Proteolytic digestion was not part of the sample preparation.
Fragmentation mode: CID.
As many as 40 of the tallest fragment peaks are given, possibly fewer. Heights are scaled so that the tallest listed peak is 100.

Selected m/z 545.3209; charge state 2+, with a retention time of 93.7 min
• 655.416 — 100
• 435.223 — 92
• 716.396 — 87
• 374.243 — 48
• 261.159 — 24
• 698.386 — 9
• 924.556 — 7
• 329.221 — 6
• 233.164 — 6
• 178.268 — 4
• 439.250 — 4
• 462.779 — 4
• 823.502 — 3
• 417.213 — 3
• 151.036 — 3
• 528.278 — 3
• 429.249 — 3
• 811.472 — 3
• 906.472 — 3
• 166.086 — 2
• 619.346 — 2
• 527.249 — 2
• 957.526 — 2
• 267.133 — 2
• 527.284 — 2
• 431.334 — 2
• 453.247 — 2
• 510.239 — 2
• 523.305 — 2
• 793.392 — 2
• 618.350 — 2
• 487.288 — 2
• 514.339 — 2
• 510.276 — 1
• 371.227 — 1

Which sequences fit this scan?
1. IFIPALPATF (prob. 0.99)

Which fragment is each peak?
y1 166.086
y2 267.133
y4 435.223
y6 619.346
y7 716.396
b2 261.159
b3 374.243
b6 655.416
b8 823.502
b9 924.556
y4-H2O 417.213
y7-H2O 698.386
y8-H2O 811.472
a2 233.164
int FIPA 429.249

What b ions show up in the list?
b2, b3, b6, b8 and b9.

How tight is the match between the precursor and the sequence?
The deviation from the calculated m/z of 545.3208 is +0.2 ppm.

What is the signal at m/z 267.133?
Identity of m/z 267.133: y2 - the last 2 residues (TF), charge 1+.